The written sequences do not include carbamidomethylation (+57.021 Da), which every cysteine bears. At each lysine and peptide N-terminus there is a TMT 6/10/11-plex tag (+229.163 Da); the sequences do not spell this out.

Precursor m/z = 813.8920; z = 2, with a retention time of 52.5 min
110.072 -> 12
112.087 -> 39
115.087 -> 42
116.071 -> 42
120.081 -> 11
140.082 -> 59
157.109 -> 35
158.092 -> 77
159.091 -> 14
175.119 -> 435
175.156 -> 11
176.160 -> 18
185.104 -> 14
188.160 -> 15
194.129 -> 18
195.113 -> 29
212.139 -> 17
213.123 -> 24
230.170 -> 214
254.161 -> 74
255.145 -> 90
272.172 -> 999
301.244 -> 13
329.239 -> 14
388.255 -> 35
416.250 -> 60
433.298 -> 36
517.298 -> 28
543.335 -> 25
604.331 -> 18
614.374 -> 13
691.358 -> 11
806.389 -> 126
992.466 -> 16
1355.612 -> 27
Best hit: WTSSDWTFDPR, 99%
PTMs: only the fixed ones | Elemental formula: C72[13C]4H104N17[15N]O22 | Explained intensity: 85% | Cleavages seen: 8 of 10 | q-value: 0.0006 | Taxon: Mus musculus | Residues whose order the peaks leave open: T7-D9
Peak labels:
112.087 → imm(R-NH3)
120.081 → imm(F)
157.109 → y1-H2O
158.092 → y1-NH3
159.091 → imm(W)
175.119 → y1
230.170 → tag ion
254.161 → y2-H2O
255.145 → y2-NH3
272.172 → y2
388.255 → a1
416.250 → b1
517.298 → b2
604.331 → b3
691.358 → b4
806.389 → b5
992.466 → b6
1355.612 → b9

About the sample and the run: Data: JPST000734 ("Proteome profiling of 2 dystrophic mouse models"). Taxon: Mus musculus. Sample conditions: strain: C57BL/6 background; material: tibialis anterior muscle; health: mixed: healthy and Duchenne muscular dystrophy models; multiplexed genotypes: wild type, mdx, mdx52 (3 mice each); fraction: IEF fraction 24. Proteolysis: trypsin. Acquisition details: instrument Q Exactive, fragmentation HCD.